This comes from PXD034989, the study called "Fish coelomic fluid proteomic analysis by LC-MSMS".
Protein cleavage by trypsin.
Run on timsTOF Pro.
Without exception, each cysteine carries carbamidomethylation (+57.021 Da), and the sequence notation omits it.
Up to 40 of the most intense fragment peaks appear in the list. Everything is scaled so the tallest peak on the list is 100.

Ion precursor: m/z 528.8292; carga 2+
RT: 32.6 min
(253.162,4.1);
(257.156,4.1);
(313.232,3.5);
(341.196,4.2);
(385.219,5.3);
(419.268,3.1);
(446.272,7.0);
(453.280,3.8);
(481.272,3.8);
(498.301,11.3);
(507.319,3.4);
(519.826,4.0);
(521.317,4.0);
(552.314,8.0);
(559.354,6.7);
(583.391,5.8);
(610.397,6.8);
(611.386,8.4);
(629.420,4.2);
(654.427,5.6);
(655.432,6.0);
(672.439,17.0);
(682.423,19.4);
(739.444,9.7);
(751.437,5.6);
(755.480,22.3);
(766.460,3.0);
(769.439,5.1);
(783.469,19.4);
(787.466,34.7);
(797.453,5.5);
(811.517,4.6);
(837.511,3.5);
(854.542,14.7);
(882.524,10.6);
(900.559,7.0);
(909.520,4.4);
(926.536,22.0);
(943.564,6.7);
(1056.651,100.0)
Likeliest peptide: IRDLIATVR (confident, 99%)
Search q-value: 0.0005
Precursor neutral mass: 1055.644 Da
Ion assignments: 253.162 = b2-NH3, 385.219 = b3, 446.272 = y4, 481.272 = b4-NH3, 498.301 = b4, 519.826 = p-H2O^2+, 559.354 = y5, 583.391 = a5, 611.386 = b5, 654.427 = y6-H2O, 672.439 = y6, 682.423 = b6, 755.480 = a7, 783.469 = b7, 787.466 = y7, 926.536 = y8-NH3, 943.564 = y8, 1056.651 = p